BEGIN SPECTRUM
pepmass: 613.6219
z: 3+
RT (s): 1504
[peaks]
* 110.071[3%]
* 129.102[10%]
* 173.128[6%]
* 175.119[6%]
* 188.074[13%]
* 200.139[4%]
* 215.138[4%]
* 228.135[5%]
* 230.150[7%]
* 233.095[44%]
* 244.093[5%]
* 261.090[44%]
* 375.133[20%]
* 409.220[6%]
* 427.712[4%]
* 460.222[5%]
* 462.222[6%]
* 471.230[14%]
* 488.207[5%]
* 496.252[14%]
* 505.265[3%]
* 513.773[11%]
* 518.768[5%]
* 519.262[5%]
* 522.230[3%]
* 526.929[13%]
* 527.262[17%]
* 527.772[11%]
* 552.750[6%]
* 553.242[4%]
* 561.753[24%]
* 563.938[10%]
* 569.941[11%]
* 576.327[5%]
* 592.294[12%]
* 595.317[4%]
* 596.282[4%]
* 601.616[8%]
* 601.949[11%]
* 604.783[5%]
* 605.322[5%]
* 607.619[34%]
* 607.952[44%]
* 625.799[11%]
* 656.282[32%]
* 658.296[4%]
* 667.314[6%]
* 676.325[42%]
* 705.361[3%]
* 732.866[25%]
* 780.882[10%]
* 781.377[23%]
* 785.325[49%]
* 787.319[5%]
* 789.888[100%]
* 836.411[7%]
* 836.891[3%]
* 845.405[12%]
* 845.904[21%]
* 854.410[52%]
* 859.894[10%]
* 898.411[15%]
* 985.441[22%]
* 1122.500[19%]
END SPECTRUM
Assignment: MENLTKHSIEC[Carbamidomethyl]SSFR
Probability: 99%
Competing matches: none in contention
Modified residues: carbamidomethylation on C11 | Neutral mass: 1837.844 Da | Residues whose order the peaks leave open: S13-F14
Annotated peaks:
m/z 175.119: y1
m/z 409.220: y3
m/z 496.252: y4
m/z 656.282: y5
m/z 785.325: y6
m/z 898.411: y7
m/z 985.441: y8
m/z 1122.500: y9
m/z 561.753: y9 2+
m/z 625.799: y10 2+
m/z 676.325: y11 2+
m/z 732.866: y12 2+
m/z 789.888: y13 2+
m/z 526.929: y13 3+
m/z 569.941: y14 3+
m/z 261.090: b2
m/z 375.133: b3
m/z 427.712: b7 2+
m/z 471.230: b8 2+
m/z 527.772: b9 2+
m/z 592.294: b10 2+
m/z 552.750: y9-H2O 2+
m/z 553.242: y9-NH3 2+
m/z 667.314: y11-H2O 2+
m/z 780.882: y13-H2O 2+
m/z 781.377: y13-NH3 2+
m/z 845.405: y14-H2O 2+
m/z 845.904: y14-NH3 2+
m/z 836.411: b7-H2O
m/z 462.222: b8-H2O 2+
m/z 518.768: b9-H2O 2+
m/z 519.262: b9-NH3 2+
m/z 233.095: a2
m/z 607.619: precursor-H2O 3+
m/z 607.952: precursor-NH3 3+
m/z 200.139: internal NL-CO
m/z 215.138: internal LT
m/z 228.135: internal NL
m/z 230.150: internal TK
m/z 244.093: internal EN
m/z 110.071: Imm-H
m/z 527.262: y13 3+ M+1

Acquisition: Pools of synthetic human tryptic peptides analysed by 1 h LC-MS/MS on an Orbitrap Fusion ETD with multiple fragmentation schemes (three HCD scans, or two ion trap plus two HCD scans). Sample conditions: run type: standard. Fragmentation was carried out by HCD. Origin: chemical peptide synthesis.